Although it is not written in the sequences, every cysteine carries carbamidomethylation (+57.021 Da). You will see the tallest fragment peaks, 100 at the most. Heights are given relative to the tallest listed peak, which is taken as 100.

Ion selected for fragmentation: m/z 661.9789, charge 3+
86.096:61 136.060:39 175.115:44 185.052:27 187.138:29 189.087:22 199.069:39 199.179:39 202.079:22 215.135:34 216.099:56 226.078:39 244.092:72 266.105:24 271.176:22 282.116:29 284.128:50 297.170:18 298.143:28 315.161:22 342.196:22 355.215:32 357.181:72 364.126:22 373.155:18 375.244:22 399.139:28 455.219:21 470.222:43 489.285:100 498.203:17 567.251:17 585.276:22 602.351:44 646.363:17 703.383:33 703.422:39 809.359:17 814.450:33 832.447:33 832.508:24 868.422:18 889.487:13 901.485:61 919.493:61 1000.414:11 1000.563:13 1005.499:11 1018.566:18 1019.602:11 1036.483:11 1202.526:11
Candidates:
#1 NELLDVS(ph)DVSETINSIR [good]
Monoisotopic mass: 1982.9198 Da; Error: -2.5 ppm; Bonds covered: 9 of 16; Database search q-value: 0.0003; Source protein: Protein translocase subunit SecA (secA, Q8X996); Protein's organism: Escherichia coli; Neutral mass: 1982.915 Da; Residues the ladder does not order: N1-E2, L4-D8, S15-R17
Fragment annotation: imm(L/I) at 86.096; a2 at 216.099; b2-H2O at 226.078; b2 at 244.092; y2-NH3 at 271.176; b3 at 357.181; y3 at 375.244; y4 at 489.285; y5 at 602.351; y6 at 703.422; y7-H2O at 814.450; y7 at 832.447; b8-H3PO4 at 868.422; y8-H2O at 901.485; y8 at 919.493; y9-H2O at 1000.563; y9 at 1018.566

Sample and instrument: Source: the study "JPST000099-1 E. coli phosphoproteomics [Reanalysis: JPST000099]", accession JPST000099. organism=Escherichia coli. Sample conditions: extract: phosphopeptide enrichment. Protease for the digest: trypsin. Which instrument? TripleTOF 5600.